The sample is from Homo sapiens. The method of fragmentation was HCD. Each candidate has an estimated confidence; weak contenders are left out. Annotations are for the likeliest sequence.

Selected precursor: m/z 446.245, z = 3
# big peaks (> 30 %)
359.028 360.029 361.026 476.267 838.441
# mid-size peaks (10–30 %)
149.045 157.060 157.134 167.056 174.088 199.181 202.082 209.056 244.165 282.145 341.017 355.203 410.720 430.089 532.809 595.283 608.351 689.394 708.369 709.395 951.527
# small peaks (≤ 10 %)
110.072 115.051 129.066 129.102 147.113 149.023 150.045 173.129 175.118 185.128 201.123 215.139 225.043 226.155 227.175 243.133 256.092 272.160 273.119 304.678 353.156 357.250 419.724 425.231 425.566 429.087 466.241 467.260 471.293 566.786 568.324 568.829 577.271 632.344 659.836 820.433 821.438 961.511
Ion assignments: y1 +K = 147.113 | y2 +P = 244.165 | y3 +L = 357.250 | y4 +N = 471.293 | y5 +H = 608.351 | y5++ = 304.678 | y6 +T = 709.395 | y6++ = 355.203 | y7 +E = 838.441 | y7++ = 419.724 | y8 +L = 951.527 | y8++ = 476.267 | y9++ +I = 532.809 | y10++ +A = 568.324 | b2 +NS = 202.082 | b3 +A = 273.119 | y1-H2O = 129.102 | y2-H2O = 226.155 | y7-H2O = 820.433 | y7-H2O++ = 410.720 | y8-H2O++ = 467.260 | b3-NH3 = 256.092 | a2 = 174.088 | SAI internal = 272.160 | THN internal = 353.156 | THNL internal = 466.241 | Imm-H = 110.072 | y10++ M+1 = 568.829
Interpretation: NSAILETHNLPK, secure, 99%
Molecular formula: C58H97N17O19
Matched intensity: 40%
Cleavages seen: 10 of 11
From protein: Ran-binding protein 9 (RANBP9, Q96S59)
Protein positions: 682-693
Precursor neutral mass: 1335.713 Da